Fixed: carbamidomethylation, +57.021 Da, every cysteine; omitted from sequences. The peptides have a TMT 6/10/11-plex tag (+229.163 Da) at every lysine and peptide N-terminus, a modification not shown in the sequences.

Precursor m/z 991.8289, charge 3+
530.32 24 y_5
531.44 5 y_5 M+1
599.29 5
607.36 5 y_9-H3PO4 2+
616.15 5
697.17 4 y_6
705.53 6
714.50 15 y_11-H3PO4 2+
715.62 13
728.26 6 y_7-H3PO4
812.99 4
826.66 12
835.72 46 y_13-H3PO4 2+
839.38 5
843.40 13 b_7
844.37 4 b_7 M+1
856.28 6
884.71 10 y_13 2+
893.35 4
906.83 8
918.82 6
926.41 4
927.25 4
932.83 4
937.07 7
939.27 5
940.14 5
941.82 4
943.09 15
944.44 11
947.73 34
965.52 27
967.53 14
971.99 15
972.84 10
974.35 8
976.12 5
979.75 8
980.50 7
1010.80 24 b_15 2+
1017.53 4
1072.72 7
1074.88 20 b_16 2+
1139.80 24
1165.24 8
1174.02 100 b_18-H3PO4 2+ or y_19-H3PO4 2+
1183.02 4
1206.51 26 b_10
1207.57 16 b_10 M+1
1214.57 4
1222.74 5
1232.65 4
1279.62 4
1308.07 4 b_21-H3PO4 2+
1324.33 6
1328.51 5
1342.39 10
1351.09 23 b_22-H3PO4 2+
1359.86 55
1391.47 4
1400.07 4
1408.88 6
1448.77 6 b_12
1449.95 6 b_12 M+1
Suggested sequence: GGGQSVQFTDIETLKQES[Phospho]PNGSR (95%)
Molecular formula: C117[13C]8H204N33[15N]2O46P
Monoisotopic mass: 2972.4646 Da
Precursor error: +0.1 ppm
Cleavages seen: 7 of 22
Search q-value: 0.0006
Protein match: Kinesin-like protein KIF23 (KIF23, Q02241)
Order not fixed by the main ion series: G1-Q7, F8-D10, I11-E12, T13-K15, P19-R23

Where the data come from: The sample was obtained from Homo sapiens. Recorded for this sample: strain: HEK293T; material: cells; extract: phosphopeptide enrichment (Fe-NTA); fraction: 6. Enzyme: trypsin. Acquisition: CID on Orbitrap Fusion Lumos. Fragment masses are of low resolution, good to about 0.5 m/z.